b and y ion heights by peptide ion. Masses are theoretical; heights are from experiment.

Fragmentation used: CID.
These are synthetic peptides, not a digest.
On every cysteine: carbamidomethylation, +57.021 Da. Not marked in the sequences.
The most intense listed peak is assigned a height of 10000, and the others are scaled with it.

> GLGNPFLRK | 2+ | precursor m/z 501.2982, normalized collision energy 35
```
    147.113; 100 [y1]
    171.113; 900 [b2]
    228.134; 400 [b3]
    303.214; 700 [y2]
    330.713; 1300 [y5^2]
    342.177; 1300 [b4]
    387.735; 1200 [y6^2]
    416.298; 5200 [y3]
    428.245; 500 [b8^2]
    439.230; 300 [b5]
    472.787; 2800 [y8^2]
    563.366; 600 [y4]
    586.298; 100 [b6]
    660.419; 10000 [y5]
    699.382; 300 [b7]
    774.462; 500 [y6]
    831.484; 2100 [y7]
    855.484; 1100 [b8]
```

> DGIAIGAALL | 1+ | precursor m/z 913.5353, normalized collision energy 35
```
    444.282; 200 [y5]
    470.261; 300 [b5]
    557.366; 700 [y6]
    598.320; 700 [b7]
    628.403; 400 [y7]
    669.357; 4299 [b8]
    782.441; 10000 [b9]
```

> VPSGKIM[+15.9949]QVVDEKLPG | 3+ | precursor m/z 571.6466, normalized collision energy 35
```
    173.092; 1470 [y2]
    197.128; 588 [b2]
    286.176; 882 [y3]
    341.182; 588 [b4]
    379.208; 588 [y7^2]
    414.271; 294 [y4]
    429.231; 1176 [b8^2]
    469.277; 882 [b5]
    478.765; 2647 [b9^2]
    492.772; 1176 [y9^2]
    528.299; 4117 [b10^2]
    543.314; 3528 [y5]
    582.361; 588 [b6]
    585.813; 1470 [b11^2]
    658.341; 1764 [y6]
    686.879; 588 [y12^2]
    714.382; 3823 [b13^2]
    715.390; 1764 [y13^2]
    729.396; 882 [b7]
    757.409; 2647 [y7]
    758.906; 10000 [y14^2]
    770.924; 8234 [b14^2]
    807.432; 4706 [y15^2]
    856.477; 588 [y8]
    857.455; 588 [b8]
    956.523; 294 [b9]
```

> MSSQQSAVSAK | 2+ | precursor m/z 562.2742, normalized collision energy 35
```
    218.150; 1111 [y2]
    219.080; 2778 [b2]
    305.182; 10000 [y3]
    306.112; 1296 [b3]
    345.693; 370 [y7^2]
    404.250; 3147 [y4]
    409.722; 1111 [y8^2]
    434.170; 1666 [b4]
    453.238; 7407 [y9^2]
    475.287; 3333 [y5]
    496.754; 2964 [y10^2]
    649.261; 555 [b6]
    690.378; 9629 [y7]
    720.298; 926 [b7]
    818.437; 3518 [y8]
    819.367; 6665 [b8]
    905.469; 8887 [y9]
    906.399; 3704 [b9]
    977.436; 1111 [b10]
    992.501; 4814 [y10]
```

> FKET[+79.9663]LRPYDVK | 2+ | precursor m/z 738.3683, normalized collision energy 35
```
    246.181; 3799 [y2]
    276.171; 1899 [b2]
    361.208; 300 [y3]
    405.213; 1400 [b3]
    476.736; 300 [b7^2]
    524.271; 100 [y4]
    536.265; 400 [y8^2]
    586.227; 700 [b4]
    615.781; 4099 [b9^2]
    621.324; 5898 [y5]
    664.834; 500 [y10^2]
    665.316; 3201 [b10^2]
    699.311; 2500 [b5]
    777.425; 4800 [y6]
    855.412; 4600 [b6]
    890.509; 3999 [y7]
    1071.523; 500 [y8]
    1115.529; 500 [b8]
    1200.566; 600 [y9]
    1230.555; 10000 [b9]
    1328.661; 200 [y10]
    1329.624; 1300 [b10]
```